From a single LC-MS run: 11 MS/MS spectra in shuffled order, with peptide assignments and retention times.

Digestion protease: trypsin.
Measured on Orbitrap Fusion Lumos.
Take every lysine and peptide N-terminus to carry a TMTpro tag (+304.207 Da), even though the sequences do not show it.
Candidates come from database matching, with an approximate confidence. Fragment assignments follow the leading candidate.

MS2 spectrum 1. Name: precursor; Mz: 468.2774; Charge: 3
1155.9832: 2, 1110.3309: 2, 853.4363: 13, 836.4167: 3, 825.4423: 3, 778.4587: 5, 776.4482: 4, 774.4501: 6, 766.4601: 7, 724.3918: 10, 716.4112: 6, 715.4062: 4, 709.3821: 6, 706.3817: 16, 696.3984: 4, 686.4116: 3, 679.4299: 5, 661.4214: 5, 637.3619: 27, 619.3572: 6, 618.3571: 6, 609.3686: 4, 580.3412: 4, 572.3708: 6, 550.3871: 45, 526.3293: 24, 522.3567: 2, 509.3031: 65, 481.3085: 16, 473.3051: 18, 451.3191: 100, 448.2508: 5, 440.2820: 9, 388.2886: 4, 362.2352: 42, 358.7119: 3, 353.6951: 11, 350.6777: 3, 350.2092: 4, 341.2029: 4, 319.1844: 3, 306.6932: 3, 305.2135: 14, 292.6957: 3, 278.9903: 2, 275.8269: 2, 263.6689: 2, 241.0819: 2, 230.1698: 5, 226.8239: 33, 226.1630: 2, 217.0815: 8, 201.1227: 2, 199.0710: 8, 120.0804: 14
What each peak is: 451.3191 y1, 509.3031 b2, 550.3871 y2, 362.2352 b1, 637.3619 b3, 481.3085 a2, 706.3817 b4-18, 120.0804 imm. F, 305.2135 intact tag, 853.4363 b5, 724.3918 b4, 199.0710 int(SE-18), 217.0815 int(SE), 766.4601 y4, 619.3572 b3-18, 661.4214 y3-18, 679.4299 y3, 609.3686 a3, 696.3984 a4, 825.4423 a5, 836.4167 b5-17, 226.1630 y1(2+)
Sequence: GFQSEVK
Estimated probability: 0.99
Elution time: 51.3 minutes

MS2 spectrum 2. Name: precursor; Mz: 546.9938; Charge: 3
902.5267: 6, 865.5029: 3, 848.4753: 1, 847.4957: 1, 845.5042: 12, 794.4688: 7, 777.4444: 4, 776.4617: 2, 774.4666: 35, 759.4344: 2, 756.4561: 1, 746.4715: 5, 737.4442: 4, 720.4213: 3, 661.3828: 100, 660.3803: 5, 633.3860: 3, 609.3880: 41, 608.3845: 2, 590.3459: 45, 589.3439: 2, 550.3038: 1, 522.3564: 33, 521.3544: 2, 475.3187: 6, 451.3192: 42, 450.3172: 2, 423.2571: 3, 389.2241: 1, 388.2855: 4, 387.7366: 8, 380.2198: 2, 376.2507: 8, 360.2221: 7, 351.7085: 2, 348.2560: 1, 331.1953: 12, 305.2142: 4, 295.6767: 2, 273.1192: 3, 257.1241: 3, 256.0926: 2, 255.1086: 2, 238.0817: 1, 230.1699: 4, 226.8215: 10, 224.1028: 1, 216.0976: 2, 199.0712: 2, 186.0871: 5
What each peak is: 661.3828 b4, 590.3459 b3, 451.3192 y1, 609.3880 y3, 774.4666 b5, 522.3564 y2, 845.5042 b6, 376.2507 b1, 794.4688 y5, 360.2221 y4-18(2+), 475.3187 b2, 902.5267 b7, 746.4715 a5, 186.0871 int(GQ), 777.4444 y5-17, 737.4442 y4, 305.2142 intact tag, 633.3860 a4, 720.4213 y4-17, 257.1241 int(AGQ), 865.5029 y6, 273.1192 int(GQS), 776.4617 y5-18, 216.0976 int(QS), 255.1086 int(GQS-18), 389.2241 y5-17(2+), 756.4561 b5-18, 348.2560 a1, 847.4957 y6-18, 848.4753 y6-17
Sequence: AVDALAGQSAK
Estimated probability: 0.99
Elution time: 55.6 minutes

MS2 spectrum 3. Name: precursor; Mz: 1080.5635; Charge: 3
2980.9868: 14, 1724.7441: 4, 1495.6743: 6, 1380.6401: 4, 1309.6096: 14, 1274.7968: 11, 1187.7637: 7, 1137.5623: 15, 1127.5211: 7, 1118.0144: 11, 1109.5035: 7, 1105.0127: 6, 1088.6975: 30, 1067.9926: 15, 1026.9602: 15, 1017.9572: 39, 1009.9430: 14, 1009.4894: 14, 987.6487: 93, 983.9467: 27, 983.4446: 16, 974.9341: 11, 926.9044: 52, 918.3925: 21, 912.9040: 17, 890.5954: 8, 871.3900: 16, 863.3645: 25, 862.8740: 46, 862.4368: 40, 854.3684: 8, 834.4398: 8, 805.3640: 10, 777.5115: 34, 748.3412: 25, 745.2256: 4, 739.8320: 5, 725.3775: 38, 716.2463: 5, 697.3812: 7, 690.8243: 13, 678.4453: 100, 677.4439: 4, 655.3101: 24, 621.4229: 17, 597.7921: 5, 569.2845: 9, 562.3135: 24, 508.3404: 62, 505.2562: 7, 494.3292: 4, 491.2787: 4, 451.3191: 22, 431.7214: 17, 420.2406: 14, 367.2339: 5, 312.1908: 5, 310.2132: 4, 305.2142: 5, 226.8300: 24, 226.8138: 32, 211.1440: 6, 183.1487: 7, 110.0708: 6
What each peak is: 678.4453 y4, 987.6487 y7, 508.3404 y2, 926.9044 b14(2+), 862.8740 b13(2+), 862.4368 b5, 1017.9572 b16-18(2+), 725.3775 b4, 777.5115 y5, 1088.6975 y8, 983.9467 b15(2+) iso1, 748.3412 b11(2+), 655.3101 b9(2+), 562.3135 b3, 451.3191 y1, 918.3925 b14-17(2+), 431.7214 b5(2+), 621.4229 y3, 983.4446 b15(2+), 1137.5623 b7, 1026.9602 b16(2+), 1067.9926 b17-17(2+), 1309.6096 b9, 420.2406 b1, 690.8243 b10(2+), 974.9341 b15-17(2+), 1274.7968 y10, 1118.0144 b18-18(2+), 805.3640 b12(2+), 569.2845 b7(2+), 834.4398 a5, 890.5954 y6, 854.3684 b13-17(2+), 1187.7637 y9, 697.3812 a4, 183.1487 int(PL-28), 505.2562 b6(2+), 1495.6743 b11, 110.0708 imm. H, 211.1440 int(PL), 739.8320 b11-17(2+), 305.2142 intact tag, 312.1908 int(TPL), 367.2339 int(PLVG), 597.7921 b8(2+), 491.2787 b2, 1724.7441 b13, 310.2132 int(PLV), 494.3292 y7(2+), 1380.6401 b10
Sequence: DAAYHFQGDADNDQLSVTPLVGLGK
Estimated probability: 0.99
Elution time: 80.2 minutes

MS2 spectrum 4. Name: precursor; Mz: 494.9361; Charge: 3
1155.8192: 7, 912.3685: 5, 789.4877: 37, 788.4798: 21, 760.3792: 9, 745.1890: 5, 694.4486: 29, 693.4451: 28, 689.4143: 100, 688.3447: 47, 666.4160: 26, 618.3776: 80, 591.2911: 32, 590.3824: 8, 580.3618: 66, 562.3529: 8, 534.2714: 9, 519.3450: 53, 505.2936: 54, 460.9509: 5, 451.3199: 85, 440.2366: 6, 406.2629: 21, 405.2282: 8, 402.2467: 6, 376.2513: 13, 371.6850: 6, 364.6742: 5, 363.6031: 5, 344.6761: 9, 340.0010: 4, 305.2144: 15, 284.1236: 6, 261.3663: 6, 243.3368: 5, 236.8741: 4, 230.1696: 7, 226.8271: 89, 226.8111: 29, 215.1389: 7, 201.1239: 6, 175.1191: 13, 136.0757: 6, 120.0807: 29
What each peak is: 519.3450 b2, 688.3447 y6, 591.2911 y5, 120.0807 imm. F, 666.4160 b3, 406.2629 b1, 305.2144 intact tag, 175.1191 y1, 344.6761 y6(2+), 534.2714 y4, 405.2282 y3, 284.1236 int(EPG)
Sequence: TLFEPGEMVR
Estimated probability: 0.99
Likely co-fragmented peptide: AELAVLEK (3+, m/z 494.31): 451.3199 y1, 505.2936 b2, 580.3618 y2, 618.3776 b3, 689.4143 b4, 693.4451 y3, 788.4798 b5
Elution time: 72.1 minutes

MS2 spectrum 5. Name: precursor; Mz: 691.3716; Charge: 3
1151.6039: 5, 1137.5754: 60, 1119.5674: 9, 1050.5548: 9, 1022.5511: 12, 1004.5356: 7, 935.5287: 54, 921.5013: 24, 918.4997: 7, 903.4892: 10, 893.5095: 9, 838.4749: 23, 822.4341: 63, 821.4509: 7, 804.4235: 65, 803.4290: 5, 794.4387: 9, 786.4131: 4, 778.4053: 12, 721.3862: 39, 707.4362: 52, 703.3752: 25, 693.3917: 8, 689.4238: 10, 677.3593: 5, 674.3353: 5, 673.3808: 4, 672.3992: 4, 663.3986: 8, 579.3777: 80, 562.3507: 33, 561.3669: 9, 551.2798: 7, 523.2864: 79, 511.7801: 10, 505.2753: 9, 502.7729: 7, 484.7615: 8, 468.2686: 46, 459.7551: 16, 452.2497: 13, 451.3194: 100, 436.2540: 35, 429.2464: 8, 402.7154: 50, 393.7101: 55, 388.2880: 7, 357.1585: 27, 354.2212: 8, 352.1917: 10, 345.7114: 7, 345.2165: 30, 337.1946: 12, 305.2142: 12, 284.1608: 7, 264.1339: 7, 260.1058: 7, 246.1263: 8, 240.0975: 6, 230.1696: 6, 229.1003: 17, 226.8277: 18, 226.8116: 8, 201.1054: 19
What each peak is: 451.3194 y1, 579.3777 y2, 523.2864 b2, 804.4235 b5-18, 822.4341 b5, 1137.5754 b8, 935.5287 y5, 707.4362 y3, 468.2686 y5(2+), 721.3862 b4, 436.2540 b1, 562.3507 y2-17, 357.1585 int(PMQ), 703.3752 b4-18, 921.5013 b6, 838.4749 y4, 201.1054 int(PM-28), 229.1003 int(PM), 459.7551 y5-17(2+), 1022.5511 b7, 305.2142 intact tag, 689.4238 y3-18, 903.4892 b6-18, 561.3669 y2-18, 893.5095 a6, 1050.5548 y6, 1119.5674 b8-18, 794.4387 a5, 505.2753 b2-18, 693.3917 a4, 354.2212 y3(2+), 1004.5356 b7-18, 918.4997 y5-17, 260.1058 int(MQ), 345.7114 y3-17(2+), 821.4509 y4-17, 1151.6039 y7
Sequence: MSPTTVTDPMQQK
Estimated probability: 0.99
Elution time: 62.2 minutes

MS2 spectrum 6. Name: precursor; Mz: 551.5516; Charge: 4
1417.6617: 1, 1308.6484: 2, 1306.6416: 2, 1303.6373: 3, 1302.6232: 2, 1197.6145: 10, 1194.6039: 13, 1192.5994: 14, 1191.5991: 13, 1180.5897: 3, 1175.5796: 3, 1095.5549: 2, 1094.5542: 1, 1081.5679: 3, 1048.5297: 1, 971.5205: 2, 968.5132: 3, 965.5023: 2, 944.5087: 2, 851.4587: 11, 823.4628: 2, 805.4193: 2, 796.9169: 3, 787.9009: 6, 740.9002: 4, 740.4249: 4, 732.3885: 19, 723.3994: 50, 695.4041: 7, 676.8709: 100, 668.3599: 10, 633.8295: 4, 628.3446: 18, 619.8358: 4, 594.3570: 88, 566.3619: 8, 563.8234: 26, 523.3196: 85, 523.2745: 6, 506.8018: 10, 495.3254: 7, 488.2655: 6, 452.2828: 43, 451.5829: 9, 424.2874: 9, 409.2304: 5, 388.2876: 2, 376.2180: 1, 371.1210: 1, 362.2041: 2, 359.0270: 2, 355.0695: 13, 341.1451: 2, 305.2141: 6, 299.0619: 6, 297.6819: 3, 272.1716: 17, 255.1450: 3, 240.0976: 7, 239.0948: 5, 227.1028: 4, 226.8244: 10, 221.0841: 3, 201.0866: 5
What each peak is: 676.8709 y9(2+), 594.3570 b3, 523.3196 b2, 723.3994 b4, 452.2828 b1, 563.8234 y7(2+), 732.3885 y10-17(2+), 628.3446 y8(2+), 272.1716 y2, 1192.5994 b8 iso1, 1191.5991 b8, 851.4587 b5, 506.8018 y6(2+), 668.3599 y9-17(2+), 451.5829 y9(3+), 424.2874 a1, 566.3619 a3, 695.4041 a4, 495.3254 a2, 523.2745 y4, 305.2141 intact tag, 201.0866 int(AE), 409.2304 y3, 227.1028 int(PE), 619.8358 y8-17(2+), 740.9002 y10(2+), 255.1450 y2-17, 805.4193 y11(2+), 823.4628 a5, 944.5087 int(PENGKN), 341.1451 int(PEN), 376.2180 y7(3+)
Sequence: FAAEQPENGKNHPR
Estimated probability: 0.99
Elution time: 39.1 minutes

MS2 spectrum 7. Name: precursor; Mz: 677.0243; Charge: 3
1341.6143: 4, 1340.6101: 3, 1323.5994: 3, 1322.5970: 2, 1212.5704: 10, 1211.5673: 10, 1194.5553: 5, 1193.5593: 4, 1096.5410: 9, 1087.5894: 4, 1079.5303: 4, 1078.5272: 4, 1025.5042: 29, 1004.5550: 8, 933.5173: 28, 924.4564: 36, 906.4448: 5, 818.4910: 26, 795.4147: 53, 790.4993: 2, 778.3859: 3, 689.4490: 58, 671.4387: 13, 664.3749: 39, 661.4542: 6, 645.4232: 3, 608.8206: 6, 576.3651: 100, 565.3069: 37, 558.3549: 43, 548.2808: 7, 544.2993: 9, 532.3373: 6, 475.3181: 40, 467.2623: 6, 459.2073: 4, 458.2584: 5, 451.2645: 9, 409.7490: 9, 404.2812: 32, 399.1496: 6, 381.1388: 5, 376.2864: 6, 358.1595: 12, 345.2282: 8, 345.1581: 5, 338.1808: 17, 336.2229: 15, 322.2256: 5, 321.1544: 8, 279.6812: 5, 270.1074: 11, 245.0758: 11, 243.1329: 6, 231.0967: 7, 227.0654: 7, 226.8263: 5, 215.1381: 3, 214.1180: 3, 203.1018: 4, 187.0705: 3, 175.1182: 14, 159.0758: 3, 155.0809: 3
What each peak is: 576.3651 b3, 689.4490 b4, 795.4147 y6, 558.3549 b3-18, 475.3181 b2, 664.3749 y5, 565.3069 y4, 924.4564 y7, 404.2812 b1, 1025.5042 y8, 933.5173 b6, 818.4910 b5, 338.1808 y2, 175.1182 y1, 671.4387 b4-18, 358.1595 int(LED), 245.0758 int(ED), 1212.5704 y10 iso1, 1211.5673 y10, 451.2645 y3, 1096.5410 y9, 321.1544 y2-17, 1004.5550 b7, 231.0967 int(TE), 548.2808 y4-17, 227.0654 int(ED-18), 376.2864 a1, 243.1329 int(LE), 661.4542 a4, 345.1581 int(MVN), 906.4448 y7-18, 1194.5553 y10-18 iso1, 1087.5894 b8-18, 1341.6143 y11 iso1, 1193.5593 y10-18, 203.1018 int(TE-28), 459.2073 int(TLED), 1079.5303 y9-18 iso1, 1078.5272 y9-18, 214.1180 int(VN), 1340.6101 y11, 215.1381 int(TL), 159.0758 int(DA-28), 1323.5994 y11-18 iso1, 187.0705 int(DA), 778.3859 y6-17, 1322.5970 y11-18, 790.4993 a5
Sequence: VATLEDATEMVNLYR
Estimated probability: 0.99
Elution time: 86.2 minutes

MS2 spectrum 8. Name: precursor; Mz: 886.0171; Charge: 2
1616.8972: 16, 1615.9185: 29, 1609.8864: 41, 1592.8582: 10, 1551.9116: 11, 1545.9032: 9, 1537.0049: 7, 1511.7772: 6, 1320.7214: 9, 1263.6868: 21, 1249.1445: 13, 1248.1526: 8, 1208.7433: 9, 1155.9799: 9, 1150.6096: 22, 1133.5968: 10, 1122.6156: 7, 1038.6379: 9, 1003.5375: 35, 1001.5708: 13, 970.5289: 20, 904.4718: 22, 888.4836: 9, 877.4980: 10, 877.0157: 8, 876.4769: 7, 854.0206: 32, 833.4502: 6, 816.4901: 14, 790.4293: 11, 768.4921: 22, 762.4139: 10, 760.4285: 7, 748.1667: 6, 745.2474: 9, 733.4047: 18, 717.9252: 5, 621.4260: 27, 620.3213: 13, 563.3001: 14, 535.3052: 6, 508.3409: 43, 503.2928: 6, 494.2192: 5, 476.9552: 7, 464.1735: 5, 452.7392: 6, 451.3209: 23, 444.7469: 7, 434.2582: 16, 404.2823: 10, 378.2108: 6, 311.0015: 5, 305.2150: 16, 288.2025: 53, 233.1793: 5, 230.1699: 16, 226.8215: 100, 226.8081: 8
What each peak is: 508.3409 y2, 1003.5375 b7, 621.4260 y3, 451.3209 y1, 904.4718 b6, 768.4921 y4, 1150.6096 b8, 1263.6868 b9, 733.4047 b4, 434.2582 b1, 305.2150 intact tag, 563.3001 b2, 620.3213 b3, 790.4293 b5, 877.4980 prec-17(2+), 1320.7214 b10, 1038.6379 y7, 1208.7433 y9, 877.0157 prec-18(2+), 1122.6156 a8, 876.4769 a6, 535.3052 a2
Sequence: EEGLGNVFIGK
Estimated probability: 0.99
Elution time: 75.5 minutes

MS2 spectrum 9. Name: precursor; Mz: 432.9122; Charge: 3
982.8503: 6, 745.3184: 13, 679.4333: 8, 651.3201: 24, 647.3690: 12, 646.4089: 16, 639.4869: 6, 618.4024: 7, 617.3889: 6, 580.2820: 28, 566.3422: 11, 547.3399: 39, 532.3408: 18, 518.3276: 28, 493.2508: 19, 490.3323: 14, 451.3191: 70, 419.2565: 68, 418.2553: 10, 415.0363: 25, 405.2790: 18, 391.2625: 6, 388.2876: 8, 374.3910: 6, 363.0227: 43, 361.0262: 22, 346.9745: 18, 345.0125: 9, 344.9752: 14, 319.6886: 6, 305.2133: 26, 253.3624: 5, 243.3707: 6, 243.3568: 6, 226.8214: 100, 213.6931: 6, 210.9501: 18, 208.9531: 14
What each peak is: 547.3399 b2, 580.2820 y5, 305.2133 intact tag, 651.3201 y6, 493.2508 y4, 646.4089 b3
Sequence: ELVASGFNR
Estimated probability: 0.98
Elution time: 56.0 minutes

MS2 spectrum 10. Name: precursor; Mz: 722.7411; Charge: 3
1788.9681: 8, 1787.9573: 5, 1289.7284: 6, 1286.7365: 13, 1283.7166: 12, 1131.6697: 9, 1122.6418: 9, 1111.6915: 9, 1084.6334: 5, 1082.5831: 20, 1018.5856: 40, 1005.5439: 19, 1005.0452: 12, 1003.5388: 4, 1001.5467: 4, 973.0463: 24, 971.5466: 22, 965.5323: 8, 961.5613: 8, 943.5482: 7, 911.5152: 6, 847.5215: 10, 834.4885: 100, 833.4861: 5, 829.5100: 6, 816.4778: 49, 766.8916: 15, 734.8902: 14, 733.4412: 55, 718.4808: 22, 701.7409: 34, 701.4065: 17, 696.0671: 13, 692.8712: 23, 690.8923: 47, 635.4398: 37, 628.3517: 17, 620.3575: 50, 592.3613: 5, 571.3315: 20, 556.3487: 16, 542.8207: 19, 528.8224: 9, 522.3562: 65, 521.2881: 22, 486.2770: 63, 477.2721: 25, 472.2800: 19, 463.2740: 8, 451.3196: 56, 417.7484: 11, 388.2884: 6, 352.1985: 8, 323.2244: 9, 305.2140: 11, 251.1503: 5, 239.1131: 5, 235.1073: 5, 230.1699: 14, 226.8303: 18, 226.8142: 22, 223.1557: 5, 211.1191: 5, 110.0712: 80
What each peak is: 834.4885 b5, 110.0712 imm. H, 522.3562 y2, 486.2770 b6(2+), 451.3196 y1, 733.4412 b4, 620.3575 b3, 816.4778 b5-18, 1018.5856 y7-64, 635.4398 y3, 701.7409 prec-64(3+) iso1, 477.2721 b6-18(2+), 692.8712 b10(2+), 971.5466 b6, 521.2881 b2, 718.4808 y4-64, 1082.5831 y7, 571.3315 b8(2+), 542.8207 b7(2+), 628.3517 b9(2+), 701.4065 prec-64(3+), 305.2140 intact tag, 847.5215 y5-64, 1131.6697 y8-64, 352.1985 int(LTH), 961.5613 y6-64, 943.5482 a6, 911.5152 y5, 592.3613 a3, 239.1131 int(TH), 251.1503 int(HI), 211.1191 int(TH-28), 223.1557 int(HI-28), 1084.6334 b7
Sequence: SEVLTHIGNEM[+15.9949]LAK
Estimated probability: 0.99
Elution time: 63.0 minutes

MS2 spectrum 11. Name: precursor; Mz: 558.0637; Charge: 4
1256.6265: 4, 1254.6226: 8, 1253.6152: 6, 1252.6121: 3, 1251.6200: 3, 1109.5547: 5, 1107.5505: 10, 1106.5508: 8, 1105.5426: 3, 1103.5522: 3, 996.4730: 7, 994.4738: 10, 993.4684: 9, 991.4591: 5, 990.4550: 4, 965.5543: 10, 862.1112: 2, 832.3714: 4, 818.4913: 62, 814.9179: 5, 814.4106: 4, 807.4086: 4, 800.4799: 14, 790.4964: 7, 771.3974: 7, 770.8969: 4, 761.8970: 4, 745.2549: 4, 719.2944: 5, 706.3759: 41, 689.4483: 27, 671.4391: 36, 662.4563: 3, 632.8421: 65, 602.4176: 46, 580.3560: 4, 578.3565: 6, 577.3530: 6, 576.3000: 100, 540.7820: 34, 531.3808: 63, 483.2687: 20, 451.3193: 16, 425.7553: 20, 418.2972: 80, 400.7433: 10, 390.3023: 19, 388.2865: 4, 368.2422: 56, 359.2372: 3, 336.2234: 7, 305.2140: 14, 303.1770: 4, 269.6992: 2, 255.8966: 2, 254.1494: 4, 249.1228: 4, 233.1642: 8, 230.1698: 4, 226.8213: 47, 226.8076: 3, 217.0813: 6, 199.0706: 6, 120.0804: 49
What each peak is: 576.3000 y7(2+), 418.2972 b1, 632.8421 y8(2+), 531.3808 b2, 818.4913 b5, 368.2422 y3(2+), 120.0804 imm. F, 602.4176 b3, 706.3759 y9(2+), 671.4391 b4-18, 540.7820 y6(2+), 689.4483 b4, 425.7553 y4(2+), 483.2687 y5(2+), 390.3023 a1, 451.3193 y1, 800.4799 b5-18, 305.2140 intact tag, 965.5543 b6, 771.3974 y10(2+) iso1, 790.4964 a5, 199.0706 int(SE-18), 217.0813 int(SE), 814.9179 y11(2+) iso1, 770.8969 y10(2+), 761.8970 y10-18(2+), 814.4106 y11(2+)
Sequence: IIASEFLADDDQRK
Estimated probability: 0.99
Elution time: 75.0 minutes